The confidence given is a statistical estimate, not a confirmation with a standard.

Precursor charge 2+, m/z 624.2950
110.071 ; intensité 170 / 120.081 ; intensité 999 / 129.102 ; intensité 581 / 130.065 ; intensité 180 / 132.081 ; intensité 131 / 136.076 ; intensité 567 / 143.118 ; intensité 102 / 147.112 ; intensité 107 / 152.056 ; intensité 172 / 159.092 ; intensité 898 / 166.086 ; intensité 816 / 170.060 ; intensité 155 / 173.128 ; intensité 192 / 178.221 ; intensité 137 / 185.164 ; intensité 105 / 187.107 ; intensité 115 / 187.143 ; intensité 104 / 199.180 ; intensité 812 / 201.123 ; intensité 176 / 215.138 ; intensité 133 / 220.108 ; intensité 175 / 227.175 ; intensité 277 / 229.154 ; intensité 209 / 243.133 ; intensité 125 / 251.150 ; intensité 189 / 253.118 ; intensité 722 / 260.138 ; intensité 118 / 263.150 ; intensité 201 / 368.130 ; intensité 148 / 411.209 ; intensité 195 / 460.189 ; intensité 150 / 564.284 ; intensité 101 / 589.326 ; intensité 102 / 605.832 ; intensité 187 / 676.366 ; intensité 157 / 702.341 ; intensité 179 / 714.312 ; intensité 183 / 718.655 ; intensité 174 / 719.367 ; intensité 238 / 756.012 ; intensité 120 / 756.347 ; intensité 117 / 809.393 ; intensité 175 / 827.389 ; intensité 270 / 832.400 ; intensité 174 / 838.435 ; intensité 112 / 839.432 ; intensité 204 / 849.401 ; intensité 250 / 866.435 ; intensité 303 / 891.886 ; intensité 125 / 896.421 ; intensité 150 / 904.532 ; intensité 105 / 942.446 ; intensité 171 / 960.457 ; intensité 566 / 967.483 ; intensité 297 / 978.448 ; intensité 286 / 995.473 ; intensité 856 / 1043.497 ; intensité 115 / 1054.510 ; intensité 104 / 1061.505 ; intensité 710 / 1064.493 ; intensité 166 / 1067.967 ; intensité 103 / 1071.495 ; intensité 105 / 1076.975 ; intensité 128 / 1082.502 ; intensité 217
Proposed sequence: WTQRFFESF, 0.99
Theoretical neutral mass: 1246.5771 Da; Explained intensity: 51%; Measured neutral mass: 1246.575 Da; Stretches of unproven order: R4-F5
Interpreted peaks:
m/z 166.086: y1
m/z 253.118: y2
m/z 832.400: y6
m/z 960.457: y7
m/z 1061.505: y8
m/z 719.367: b5
m/z 866.435: b6
m/z 995.473: b7
m/z 1082.502: b8
m/z 942.446: y7-H2O
m/z 1043.497: y8-H2O
m/z 702.341: b5-NH3
m/z 849.401: b6-NH3
m/z 978.448: b7-NH3
m/z 1064.493: b8-H2O
m/z 260.138: a2
m/z 838.435: a6
m/z 967.483: a7
m/z 1054.510: a8
m/z 120.081: imm F
m/z 159.092: imm W

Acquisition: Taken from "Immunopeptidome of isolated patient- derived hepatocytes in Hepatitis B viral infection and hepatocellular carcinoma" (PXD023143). Sample origin: Homo sapiens. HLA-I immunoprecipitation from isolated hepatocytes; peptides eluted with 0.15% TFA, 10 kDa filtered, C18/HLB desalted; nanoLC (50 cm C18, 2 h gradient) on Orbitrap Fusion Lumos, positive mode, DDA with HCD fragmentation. Sample details: extract: HLA-I bound peptides (immunoprecipitation). No protease step here; the peptides were measured undigested. Run on Orbitrap Fusion Lumos, fragmented with HCD.